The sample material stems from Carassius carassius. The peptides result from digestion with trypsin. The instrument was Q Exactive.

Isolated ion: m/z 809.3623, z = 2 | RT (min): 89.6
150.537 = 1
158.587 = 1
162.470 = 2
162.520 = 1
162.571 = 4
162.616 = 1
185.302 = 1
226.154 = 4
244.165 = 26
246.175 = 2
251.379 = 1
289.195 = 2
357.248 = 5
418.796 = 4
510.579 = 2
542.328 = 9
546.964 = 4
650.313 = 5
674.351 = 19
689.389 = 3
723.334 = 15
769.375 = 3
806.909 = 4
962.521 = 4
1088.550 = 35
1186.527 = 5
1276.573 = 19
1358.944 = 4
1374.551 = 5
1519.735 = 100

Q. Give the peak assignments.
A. 244.165 -> y2, 357.248 -> y3, 542.328 -> y5, 689.389 -> y6, 1186.527 -> y10, 723.334 -> y12 2+, 1374.551 -> b12, 226.154 -> y2-H2O, 1088.550 -> y10-H3PO4, 674.351 -> y12-H3PO4 2+, 1276.573 -> b12-H3PO4

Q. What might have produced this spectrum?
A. GDMKGS[Phospho]C[Carbamidomethyl]LFGQLPK, very high